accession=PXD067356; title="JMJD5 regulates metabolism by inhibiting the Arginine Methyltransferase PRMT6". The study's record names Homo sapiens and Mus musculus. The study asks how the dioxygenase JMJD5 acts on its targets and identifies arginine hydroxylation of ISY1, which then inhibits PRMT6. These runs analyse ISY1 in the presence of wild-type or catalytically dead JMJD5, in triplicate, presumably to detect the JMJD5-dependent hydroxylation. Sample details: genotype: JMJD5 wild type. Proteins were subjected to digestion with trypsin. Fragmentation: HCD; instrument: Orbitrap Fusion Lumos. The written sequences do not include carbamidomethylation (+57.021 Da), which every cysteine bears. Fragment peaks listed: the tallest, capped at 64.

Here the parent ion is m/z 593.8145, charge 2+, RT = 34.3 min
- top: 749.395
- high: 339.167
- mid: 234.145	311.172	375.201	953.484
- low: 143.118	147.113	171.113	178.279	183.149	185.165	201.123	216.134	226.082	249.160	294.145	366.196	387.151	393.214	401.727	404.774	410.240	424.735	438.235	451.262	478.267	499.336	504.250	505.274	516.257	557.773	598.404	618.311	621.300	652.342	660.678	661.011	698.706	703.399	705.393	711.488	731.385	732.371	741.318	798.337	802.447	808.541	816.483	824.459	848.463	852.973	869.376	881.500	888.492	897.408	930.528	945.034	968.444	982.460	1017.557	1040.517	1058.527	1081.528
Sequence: [Gln->pyro-Glu]-QNLVPFRDSK
P(correct): 99%
Other contenders: -
Modified residues: cyclisation to pyroglutamate on the N-terminus; Share of listed intensity explained: 69%; Bonds covered: 7 of 9; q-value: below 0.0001; Protein's organism: Homo sapiens; Measured neutral mass: 1185.614 Da; Order not shown by the fragments: Q1-N2, R7-D8
Assigned peaks: y1 147.113; y2-H2O 216.134; b2 226.082; y2 234.145; a3 311.172; b3 339.167; y6-H2O^2 366.196; y6^2 375.201; a4 410.240; y7^2 424.735; b4 438.235; y4 505.274; PFRD internal 516.257; y5 652.342; y6-H2O 731.385; y6-NH3 732.371; y6 749.395; y7 848.463; b8 953.484; b9 1040.517
Probable co-eluting peptide: AGEEVIAGPERENDVPLVVRPK (4+), giving b4 387.151; y4 499.336; y5 598.404; y6 711.488; y7 808.541